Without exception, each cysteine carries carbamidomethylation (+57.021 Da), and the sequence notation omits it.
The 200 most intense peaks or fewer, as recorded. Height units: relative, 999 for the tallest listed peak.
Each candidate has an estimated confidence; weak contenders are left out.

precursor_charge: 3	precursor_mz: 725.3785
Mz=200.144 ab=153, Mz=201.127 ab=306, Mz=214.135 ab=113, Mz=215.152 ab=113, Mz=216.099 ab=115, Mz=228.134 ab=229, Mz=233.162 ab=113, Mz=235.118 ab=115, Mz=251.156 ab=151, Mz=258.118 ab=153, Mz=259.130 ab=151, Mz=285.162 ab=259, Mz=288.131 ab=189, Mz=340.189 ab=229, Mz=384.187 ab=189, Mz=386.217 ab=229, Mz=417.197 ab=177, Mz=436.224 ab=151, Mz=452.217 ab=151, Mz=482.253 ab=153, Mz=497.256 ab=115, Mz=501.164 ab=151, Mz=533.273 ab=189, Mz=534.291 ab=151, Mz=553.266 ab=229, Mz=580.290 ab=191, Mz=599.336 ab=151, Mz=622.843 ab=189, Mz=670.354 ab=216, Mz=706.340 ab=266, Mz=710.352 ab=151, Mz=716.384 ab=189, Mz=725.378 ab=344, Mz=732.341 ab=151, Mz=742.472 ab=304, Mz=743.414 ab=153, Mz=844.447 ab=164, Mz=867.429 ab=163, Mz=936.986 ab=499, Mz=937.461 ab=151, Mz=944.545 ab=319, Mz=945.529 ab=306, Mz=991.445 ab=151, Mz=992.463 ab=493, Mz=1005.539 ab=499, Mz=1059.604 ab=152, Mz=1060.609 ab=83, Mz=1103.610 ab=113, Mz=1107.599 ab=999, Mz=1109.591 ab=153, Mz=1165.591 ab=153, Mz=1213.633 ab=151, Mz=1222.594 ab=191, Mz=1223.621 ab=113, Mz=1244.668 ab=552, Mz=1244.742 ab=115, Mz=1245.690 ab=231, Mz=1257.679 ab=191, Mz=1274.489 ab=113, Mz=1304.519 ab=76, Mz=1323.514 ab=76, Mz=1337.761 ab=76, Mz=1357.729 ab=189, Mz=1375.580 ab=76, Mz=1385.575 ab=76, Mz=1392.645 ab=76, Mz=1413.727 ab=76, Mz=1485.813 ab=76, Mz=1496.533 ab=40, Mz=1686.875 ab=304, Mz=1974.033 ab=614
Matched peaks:
1107.599 → y9
1974.033 → y17
1244.668 → y10
936.986 → y16 2+
725.378 → precursor 3+
944.545 → y8
201.127 → b2
742.472 → y6
1686.875 → y15
622.843 → y10 2+
1357.729 → y11
743.414 → y13 2+
216.099 → internal-SGA
1485.813 → y13
Ranked matches: {"SLTWNSGALHYSDEIILVR": "99%"}
Modifications: none
Monoisotopic mass: 2173.1168 Da
Error: -1.4 ppm
Cleavages seen: 9 of 18
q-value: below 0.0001
Precursor neutral mass: 2173.114 Da

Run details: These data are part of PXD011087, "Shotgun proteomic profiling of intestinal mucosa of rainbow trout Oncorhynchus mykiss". The sample was taken from Oncorhynchus mykiss. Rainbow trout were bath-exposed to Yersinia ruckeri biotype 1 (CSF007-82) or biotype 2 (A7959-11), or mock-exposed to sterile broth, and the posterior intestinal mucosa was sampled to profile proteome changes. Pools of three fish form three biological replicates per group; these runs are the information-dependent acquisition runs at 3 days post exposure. Recorded for this sample: material: posterior intestinal mucosa; treatment: Yersinia ruckeri biotype 1 (CSF007-82) bath exposure; time: 3 days post exposure; extract: FASP tryptic digest. Protease: trypsin. Measured on TripleTOF 5600.